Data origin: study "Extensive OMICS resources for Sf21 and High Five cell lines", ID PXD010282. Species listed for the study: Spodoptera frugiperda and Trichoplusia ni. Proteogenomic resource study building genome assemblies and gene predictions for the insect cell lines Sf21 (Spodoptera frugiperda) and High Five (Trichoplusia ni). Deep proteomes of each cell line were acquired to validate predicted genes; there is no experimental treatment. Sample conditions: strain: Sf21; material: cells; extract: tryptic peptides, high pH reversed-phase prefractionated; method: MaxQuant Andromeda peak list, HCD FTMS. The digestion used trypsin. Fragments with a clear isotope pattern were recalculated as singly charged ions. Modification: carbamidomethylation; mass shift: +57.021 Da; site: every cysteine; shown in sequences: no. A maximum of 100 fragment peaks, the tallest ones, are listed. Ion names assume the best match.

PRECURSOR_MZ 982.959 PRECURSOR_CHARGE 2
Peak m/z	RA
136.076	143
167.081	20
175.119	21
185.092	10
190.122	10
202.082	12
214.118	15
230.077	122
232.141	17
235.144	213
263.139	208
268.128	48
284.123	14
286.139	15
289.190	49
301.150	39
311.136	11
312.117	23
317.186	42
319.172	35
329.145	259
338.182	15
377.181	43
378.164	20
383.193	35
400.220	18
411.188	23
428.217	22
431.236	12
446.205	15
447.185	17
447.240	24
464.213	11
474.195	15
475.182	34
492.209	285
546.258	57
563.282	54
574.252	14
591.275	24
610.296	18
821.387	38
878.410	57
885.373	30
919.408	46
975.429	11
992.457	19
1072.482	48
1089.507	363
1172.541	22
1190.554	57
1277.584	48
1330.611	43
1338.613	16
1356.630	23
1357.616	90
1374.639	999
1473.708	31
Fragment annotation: Imm-Y = 136.076, int(PS-H2O) = 167.081, y1 = 175.119, int(PS) = 185.092, int(ND-CO) = 202.082, int(VN) = 214.118, int(ND) = 230.077, y2 = 232.141, a2 = 235.144, b2 = 263.139, int(PST-H2O) = 268.128, int(PST) = 286.139, y3 = 319.172, int(VND) = 329.145, b3 = 377.181, int(PSTP) = 383.193, int(VNDV) = 428.217, a4 = 464.213, b4-H2O = 474.195, b4-NH3 = 475.182, b4 = 492.209, a5 = 563.282, b5-NH3 = 574.252, b5 = 591.275, y5 = 610.296, y7 = 821.387, y8 = 878.410, y9-NH3 = 975.429, y9 = 992.457, y10-NH3 = 1072.482, y10 = 1089.507, y11-H2O = 1172.541, y11 = 1190.554, y12 = 1277.584, y13-H2O = 1356.630, y13-NH3 = 1357.616, y13 = 1374.639, y14 = 1473.708
Shortlist: {"YVNDVPSTPNGPNYQSGR": "99%"}
Modifications: none | Molecular formula: C84H125N25O30 | Explained intensity: 87% | Bonds covered: 14 of 17 | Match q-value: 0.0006